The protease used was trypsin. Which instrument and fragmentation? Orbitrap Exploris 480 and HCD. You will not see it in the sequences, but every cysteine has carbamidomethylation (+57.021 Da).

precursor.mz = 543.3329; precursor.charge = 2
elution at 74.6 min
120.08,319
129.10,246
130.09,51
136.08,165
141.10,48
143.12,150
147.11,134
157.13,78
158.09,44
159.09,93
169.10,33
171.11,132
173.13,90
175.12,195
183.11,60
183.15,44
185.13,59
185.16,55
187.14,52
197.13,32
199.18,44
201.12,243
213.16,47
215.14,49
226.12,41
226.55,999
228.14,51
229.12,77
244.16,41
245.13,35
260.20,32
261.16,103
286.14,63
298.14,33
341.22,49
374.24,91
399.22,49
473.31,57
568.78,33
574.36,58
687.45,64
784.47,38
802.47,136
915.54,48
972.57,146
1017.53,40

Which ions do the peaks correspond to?
  147.11 y1+ +K
  261.16 y2+ +N
  374.24 y3+ +L
  473.31 y4+ +V
  574.36 y5+ +T
  687.45 y6+ +L
  802.47 y7+ +D
  915.54 y8+ +L
  972.57 y9+ +G
  171.11 b2+ +LG
  399.22 b4+ +LD
  129.10 y1-H2O+
  130.09 y1-NH3+
  143.12 a2+
  286.14 int. GLD

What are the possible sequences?
LGLDLTVLNK
Probability correct: 99%

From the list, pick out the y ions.
y1, y2, y3, y4, y5, y6, y7, y8 and y9.